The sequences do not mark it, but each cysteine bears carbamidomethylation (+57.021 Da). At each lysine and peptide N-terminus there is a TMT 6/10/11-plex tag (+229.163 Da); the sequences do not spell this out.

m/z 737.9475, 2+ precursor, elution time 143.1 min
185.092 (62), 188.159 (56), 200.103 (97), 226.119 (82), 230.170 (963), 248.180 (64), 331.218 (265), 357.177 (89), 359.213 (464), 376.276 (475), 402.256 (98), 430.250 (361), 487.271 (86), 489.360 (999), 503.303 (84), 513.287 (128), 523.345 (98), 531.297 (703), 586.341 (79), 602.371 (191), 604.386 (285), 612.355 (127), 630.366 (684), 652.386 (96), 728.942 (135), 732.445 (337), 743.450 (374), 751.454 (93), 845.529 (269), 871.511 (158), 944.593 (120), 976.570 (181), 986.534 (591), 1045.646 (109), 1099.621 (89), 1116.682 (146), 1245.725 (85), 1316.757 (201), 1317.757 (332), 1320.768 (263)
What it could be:
1) EATVIQDLK [0.99]
Formula: C60[13C]8H117N13[15N]2O20
Calculated monoisotopic mass: 1473.8808 Da
Error: -0.3 ppm
Backbone bonds with an ion: 8 of 8
Protein match: Early endosome antigen 1 (EEA1, Q15075)
Protein's organism: Homo sapiens
Observed mass: 1473.880 Da
Order not shown by the fragments: none
Explained peaks: y2 = 489.360; tag ion = 230.170; b3 = 531.297; b4 = 630.366; b7 = 986.534; y1 = 376.276; b1 = 359.213; b5 = 743.450; b2 = 430.250; y4 = 732.445; y3 = 604.386; y5 = 845.529; a1 = 331.218; a4 = 602.371; b6 = 871.511; y8 = 1116.682; prec-H2O^2+ = 728.942; b3-H2O = 513.287; b4-H2O = 612.355; y6 = 944.593; y7 = 1045.646; a2 = 402.256; b8 = 1099.621; internal-IQD = 357.177; a3 = 503.303

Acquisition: Species of origin: Homo sapiens. The sample: material: lung tissue; clinical group: never-smoker lung adenocarcinoma without EGFR or ALK alteration; extract: tryptic peptides, high-pH reversed-phase fraction, global proteome; fraction: 12. Digestion was done with trypsin. Instrument used: Q Exactive. Fragmentation used: HCD.